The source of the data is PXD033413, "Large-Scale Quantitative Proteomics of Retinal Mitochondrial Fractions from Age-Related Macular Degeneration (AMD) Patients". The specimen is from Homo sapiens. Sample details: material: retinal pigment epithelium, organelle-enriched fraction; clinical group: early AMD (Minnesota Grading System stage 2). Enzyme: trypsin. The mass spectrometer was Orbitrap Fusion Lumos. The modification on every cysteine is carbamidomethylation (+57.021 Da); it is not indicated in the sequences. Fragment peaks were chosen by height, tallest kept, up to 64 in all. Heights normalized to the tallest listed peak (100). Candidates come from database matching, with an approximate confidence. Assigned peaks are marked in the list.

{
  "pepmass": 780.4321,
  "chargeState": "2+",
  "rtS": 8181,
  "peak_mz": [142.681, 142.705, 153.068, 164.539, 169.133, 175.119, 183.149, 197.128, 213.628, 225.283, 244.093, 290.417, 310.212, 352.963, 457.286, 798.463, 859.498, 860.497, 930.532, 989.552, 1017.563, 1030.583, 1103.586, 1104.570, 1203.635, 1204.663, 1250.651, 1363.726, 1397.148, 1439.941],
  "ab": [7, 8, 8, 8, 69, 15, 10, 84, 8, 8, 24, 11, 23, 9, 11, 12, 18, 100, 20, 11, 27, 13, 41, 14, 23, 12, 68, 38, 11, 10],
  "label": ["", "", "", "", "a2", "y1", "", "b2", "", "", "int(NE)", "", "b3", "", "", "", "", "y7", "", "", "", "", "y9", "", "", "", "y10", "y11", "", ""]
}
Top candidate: PVIFNEPLSFLQR
Chance of being right: 99%
Modified residues: none
Molecular formula: C74H114N18O19
Theoretical neutral mass: 1558.8508 Da
Cleavages seen: 5 of 12
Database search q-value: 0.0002
Protein: Oxysterol-binding protein-related protein 1 (OSBPL1A, Q9BXW6)
Position in protein: 567-579
Organism: Homo sapiens
Cleavage: one end was not made by the enzyme
Residues the ladder does not order: P1-V2, N5-E6, P7-Q12